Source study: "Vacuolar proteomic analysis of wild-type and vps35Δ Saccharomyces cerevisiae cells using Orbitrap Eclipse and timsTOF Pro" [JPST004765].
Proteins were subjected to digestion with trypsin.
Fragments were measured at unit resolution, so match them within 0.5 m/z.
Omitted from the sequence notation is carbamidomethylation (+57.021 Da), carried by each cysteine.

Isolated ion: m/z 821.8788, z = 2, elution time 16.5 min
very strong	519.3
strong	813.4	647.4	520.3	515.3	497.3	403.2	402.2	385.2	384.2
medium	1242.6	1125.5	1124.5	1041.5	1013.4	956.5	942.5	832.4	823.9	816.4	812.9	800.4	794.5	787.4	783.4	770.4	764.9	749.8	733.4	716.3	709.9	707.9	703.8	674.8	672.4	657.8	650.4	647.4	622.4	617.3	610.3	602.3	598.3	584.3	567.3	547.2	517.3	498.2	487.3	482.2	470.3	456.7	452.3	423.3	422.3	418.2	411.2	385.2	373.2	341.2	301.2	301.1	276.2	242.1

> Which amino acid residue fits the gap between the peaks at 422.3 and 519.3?
Delta = 97.0; match: proline (P) (residue mass 97.1).

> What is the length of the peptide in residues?
Peptide length = 14 residues.

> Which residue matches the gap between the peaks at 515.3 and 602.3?
The peaks are 87.0 apart, matching serine (S) with residue mass 87.0.

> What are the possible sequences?
NGETISSCFQPFQK (confidence 99%)

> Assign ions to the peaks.
301.2 b3; 384.2 b4-H2O; 402.2 b4; 422.3 y3; 487.3 a5; 497.3 b5-H2O; 515.3 b5; 519.3 y4; 520.3 y4 isotope; 584.3 b6-H2O; 602.3 b6; 647.4 y5; 672.4 b7-NH3; 764.9 y13++; 794.5 y6; 812.9 precursor-H2O++; 832.4 b8-NH3; 1041.5 y8; 1124.5 b10

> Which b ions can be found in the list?
b3, b4, b5, b6 and b10.